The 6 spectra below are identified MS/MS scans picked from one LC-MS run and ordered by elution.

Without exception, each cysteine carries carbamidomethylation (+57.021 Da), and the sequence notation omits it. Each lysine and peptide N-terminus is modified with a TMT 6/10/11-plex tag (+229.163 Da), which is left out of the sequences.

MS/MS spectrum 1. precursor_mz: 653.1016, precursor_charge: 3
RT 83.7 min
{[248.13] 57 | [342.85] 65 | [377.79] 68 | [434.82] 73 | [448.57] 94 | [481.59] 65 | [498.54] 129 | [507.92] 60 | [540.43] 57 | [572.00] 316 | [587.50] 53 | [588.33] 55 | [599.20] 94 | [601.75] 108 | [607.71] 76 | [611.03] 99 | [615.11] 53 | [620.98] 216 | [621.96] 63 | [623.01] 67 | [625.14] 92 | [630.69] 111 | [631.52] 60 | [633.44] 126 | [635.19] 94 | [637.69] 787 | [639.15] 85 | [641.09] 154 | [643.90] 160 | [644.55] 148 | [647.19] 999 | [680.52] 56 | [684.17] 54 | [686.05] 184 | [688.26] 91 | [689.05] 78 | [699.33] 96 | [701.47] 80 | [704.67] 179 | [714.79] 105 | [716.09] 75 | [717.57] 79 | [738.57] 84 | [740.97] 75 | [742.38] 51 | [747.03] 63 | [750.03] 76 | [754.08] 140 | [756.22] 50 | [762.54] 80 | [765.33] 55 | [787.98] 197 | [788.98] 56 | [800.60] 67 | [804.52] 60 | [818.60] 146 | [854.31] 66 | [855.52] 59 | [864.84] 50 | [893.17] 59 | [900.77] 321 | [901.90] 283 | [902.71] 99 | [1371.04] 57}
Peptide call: KPVIVFVPSRK (high)
Modifications: only the fixed ones | Calculated monoisotopic mass: 1956.2857 Da | Error: -1.4 ppm | Bonds covered: 4 of 10 | Stretches of unproven order: V3-V5, V7-K11
Annotated peaks: 647.19 prec-H2O^3, 637.69 y9^2, 572.00 b6^2, 686.05 y10^2, 704.67 b9-H2O^2, 498.54 b5^2, 699.33 y4-NH3, 342.85 b2^2, 1371.04 y10, 587.50 b1

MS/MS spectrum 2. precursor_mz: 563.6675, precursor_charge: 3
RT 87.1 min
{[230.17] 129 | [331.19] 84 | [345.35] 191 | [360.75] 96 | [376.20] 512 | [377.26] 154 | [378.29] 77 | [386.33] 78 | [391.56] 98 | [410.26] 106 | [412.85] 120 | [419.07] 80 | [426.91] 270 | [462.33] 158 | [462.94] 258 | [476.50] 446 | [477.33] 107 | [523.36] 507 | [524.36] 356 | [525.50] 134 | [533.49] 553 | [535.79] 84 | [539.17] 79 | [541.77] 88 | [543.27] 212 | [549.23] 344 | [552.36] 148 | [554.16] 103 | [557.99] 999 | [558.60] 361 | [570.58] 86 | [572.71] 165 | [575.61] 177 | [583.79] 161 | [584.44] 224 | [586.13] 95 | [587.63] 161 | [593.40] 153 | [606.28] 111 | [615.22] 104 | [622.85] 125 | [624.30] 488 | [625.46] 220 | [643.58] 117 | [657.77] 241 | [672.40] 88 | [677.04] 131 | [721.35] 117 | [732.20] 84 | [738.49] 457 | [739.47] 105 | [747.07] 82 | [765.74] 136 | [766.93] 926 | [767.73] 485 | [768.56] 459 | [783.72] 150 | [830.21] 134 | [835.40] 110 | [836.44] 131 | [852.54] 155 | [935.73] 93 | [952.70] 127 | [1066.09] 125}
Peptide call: RVGFYVNTFK (very high)
Modifications: only the fixed ones | Calculated monoisotopic mass: 1687.9816 Da | Error: -0.5 ppm | Bonds covered: 7 of 9 | Stretches of unproven order: V2-F4
Annotated peaks: 557.99 prec-H2O^3, 533.49 b7^2, 376.20 y1, 523.36 y2, 624.30 y3, 738.49 y4, 476.50 b6^2, 426.91 b5^2, 625.46 y3 isotope, 345.35 b4^2, 583.79 b8^2, 852.54 b5, 377.26 y1 isotope, 721.35 y4-NH3, 606.28 y3-H2O, 739.47 y4 isotope, 672.40 b4-NH3, 386.33 b1

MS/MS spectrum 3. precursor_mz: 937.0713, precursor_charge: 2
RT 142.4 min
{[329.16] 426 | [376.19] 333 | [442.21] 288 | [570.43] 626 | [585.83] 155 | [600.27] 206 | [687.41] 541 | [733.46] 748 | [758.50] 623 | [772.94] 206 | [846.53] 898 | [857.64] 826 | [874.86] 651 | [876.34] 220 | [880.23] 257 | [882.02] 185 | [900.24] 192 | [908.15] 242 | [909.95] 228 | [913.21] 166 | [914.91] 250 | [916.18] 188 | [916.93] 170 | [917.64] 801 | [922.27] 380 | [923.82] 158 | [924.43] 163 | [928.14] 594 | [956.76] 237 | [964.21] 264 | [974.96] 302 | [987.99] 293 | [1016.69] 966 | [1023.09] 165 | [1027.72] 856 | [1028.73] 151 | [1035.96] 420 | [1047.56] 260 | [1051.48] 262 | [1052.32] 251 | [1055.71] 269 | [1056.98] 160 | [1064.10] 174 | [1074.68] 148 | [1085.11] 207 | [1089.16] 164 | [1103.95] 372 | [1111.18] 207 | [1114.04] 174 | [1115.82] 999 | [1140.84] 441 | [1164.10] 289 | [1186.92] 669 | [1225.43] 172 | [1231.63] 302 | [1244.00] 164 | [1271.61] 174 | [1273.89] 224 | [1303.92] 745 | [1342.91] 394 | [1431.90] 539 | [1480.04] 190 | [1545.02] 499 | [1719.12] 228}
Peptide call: VIQYLAVVASSHK (very high)
Modifications: only the fixed ones | Calculated monoisotopic mass: 1872.1239 Da | Error: +2.2 ppm | Bonds covered: 11 of 12 | Stretches of unproven order: S11-H12
Annotated peaks: 1115.82 b8, 1016.69 b7, 846.53 b5, 1027.72 y8, 857.64 y6, 917.64 b6, 733.46 b4, 1303.92 y10, 1186.92 b9, 570.43 b3, 758.50 y5, 928.14 prec-H2O^2, 687.41 y4, 1431.90 y11, 1545.02 y12, 1140.84 y9, 329.16 b1, 1342.91 b11-H2O, 376.19 y1, 442.21 b2, 956.76 y7, 1273.89 b10, 600.27 y3, 772.94 y12^2, 1480.04 b12-H2O, 1028.73 y8 isotope

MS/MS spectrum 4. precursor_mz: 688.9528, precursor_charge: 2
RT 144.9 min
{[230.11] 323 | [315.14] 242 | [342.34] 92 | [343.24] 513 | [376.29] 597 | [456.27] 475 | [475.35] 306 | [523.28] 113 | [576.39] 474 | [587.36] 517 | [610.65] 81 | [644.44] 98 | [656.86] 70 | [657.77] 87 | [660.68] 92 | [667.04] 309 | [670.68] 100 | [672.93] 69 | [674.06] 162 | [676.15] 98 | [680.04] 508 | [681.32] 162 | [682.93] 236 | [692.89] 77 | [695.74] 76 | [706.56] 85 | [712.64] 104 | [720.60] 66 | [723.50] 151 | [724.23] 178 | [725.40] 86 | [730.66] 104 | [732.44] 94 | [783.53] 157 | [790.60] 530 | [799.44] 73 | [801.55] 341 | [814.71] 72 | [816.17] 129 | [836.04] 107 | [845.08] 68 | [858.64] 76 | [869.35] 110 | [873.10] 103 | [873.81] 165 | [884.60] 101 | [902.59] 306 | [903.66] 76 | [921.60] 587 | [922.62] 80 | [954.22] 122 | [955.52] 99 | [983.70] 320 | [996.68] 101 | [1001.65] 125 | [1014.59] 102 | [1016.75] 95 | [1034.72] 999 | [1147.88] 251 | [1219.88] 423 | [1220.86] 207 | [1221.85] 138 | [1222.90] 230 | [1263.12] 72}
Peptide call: ILMTLTVK (very high)
Modifications: only the fixed ones | Calculated monoisotopic mass: 1375.8878 Da | Error: +2.3 ppm | Bonds covered: 6 of 7 | Stretches of unproven order: T4-L5
Annotated peaks: 1034.72 y7, 376.29 y1, 921.60 y6, 790.60 y5, 587.36 b3, 343.24 b1, 680.04 prec-H2O^2, 456.27 b2, 576.39 y3, 801.55 b5, 983.70 b7-H2O, 475.35 y2, 902.59 b6, 315.14 a1, 783.53 b5-H2O, 1001.65 b7, 884.60 b6-H2O, 922.62 y6 isotope

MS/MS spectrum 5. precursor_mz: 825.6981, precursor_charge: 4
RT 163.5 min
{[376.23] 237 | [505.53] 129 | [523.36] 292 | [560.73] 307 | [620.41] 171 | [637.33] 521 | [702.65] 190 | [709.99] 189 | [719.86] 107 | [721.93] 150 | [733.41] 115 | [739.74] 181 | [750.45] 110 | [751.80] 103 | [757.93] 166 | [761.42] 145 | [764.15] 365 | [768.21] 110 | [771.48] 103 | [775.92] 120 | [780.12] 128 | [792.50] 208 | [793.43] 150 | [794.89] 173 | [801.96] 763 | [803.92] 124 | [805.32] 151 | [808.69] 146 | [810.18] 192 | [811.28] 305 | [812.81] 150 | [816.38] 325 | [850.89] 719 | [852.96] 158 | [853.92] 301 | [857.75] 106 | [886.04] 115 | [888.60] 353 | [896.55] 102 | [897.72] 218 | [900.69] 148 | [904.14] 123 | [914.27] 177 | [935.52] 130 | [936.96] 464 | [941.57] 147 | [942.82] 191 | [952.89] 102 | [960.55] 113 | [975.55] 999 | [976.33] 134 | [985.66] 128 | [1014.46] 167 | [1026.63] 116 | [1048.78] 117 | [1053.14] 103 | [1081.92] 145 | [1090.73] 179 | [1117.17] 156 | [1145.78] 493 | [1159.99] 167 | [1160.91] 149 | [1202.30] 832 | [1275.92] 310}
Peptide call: TFIGPGGNM[+15.9949]PGYLRPETAQGIFLNFK (very high)
Modifications: oxidation on M9 | Calculated monoisotopic mass: 3298.7578 Da | Error: +1.7 ppm | Bonds covered: 12 of 25 | Stretches of unproven order: T1-I3, G4-M9, P10-L13, P15-A18
Annotated peaks: 1202.30 b21^2, 637.33 y3, 1145.78 b20^2, 1275.92 b22^2, 853.92 b14^2, 523.36 y2, 376.23 y1, 897.72 y5, 1090.73 y17^2, 620.41 y3-NH3 or a4, 1117.17 b19^2, 904.14 y23^3, 775.92 b13^2, 733.41 y4-NH3, 750.45 y4, 1053.14 b18^2

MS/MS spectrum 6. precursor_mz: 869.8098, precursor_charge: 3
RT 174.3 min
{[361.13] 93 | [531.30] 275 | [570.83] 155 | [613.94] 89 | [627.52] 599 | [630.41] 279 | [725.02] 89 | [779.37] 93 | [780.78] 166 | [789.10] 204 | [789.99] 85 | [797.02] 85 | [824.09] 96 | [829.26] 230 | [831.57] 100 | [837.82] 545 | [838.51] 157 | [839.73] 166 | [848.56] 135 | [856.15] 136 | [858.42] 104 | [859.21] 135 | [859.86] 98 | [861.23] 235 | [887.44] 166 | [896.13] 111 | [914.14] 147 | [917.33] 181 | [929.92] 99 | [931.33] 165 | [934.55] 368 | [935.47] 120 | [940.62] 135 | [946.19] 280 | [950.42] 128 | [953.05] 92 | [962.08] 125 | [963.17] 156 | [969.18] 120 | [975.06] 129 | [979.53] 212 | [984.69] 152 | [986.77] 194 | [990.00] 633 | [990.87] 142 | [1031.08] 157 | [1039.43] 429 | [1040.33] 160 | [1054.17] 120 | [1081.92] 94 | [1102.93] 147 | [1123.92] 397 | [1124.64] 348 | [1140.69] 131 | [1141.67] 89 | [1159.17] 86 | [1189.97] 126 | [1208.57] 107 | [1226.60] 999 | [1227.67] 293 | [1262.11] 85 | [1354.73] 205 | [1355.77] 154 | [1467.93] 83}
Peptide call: MGLVSCGPPPELPLAQVFGRPR (high)
Modifications: only the fixed ones | Calculated monoisotopic mass: 2606.4028 Da | Error: +1.8 ppm | Bonds covered: 9 of 21 | Stretches of unproven order: G2-L3, C6-G7, P9-E11, P13-L14, A15-R22
Annotated peaks: 990.00 y18^2, 627.52 y11^2, 837.82 y15^2, 1039.43 y19^2, 1123.92 y21^2, 934.55 b7, 946.19 y17^2, 630.41 b4, 531.30 b3, 979.53 b17-H2O^2, 1354.73 b11, 789.10 y14^2, 839.73 b14^2, 570.83 y10^2, 1355.77 b11 isotope, 1140.69 y10, 935.47 b7 isotope, 361.13 b1, 1141.67 y10 isotope

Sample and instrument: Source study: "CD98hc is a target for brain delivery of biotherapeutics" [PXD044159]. The biological source of the sample is Homo sapiens. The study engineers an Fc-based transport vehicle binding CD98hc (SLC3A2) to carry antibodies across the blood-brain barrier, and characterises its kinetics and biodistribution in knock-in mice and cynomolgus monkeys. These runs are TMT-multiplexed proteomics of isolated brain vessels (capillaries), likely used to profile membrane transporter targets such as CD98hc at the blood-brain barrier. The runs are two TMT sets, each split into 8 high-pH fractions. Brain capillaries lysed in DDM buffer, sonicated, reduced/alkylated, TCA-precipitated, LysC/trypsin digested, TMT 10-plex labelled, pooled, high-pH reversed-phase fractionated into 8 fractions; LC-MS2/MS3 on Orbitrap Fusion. The digesting enzyme was trypsin. MS instrument: Orbitrap Fusion | fragmentation: CID. Fragment tolerance: 0.5 m/z.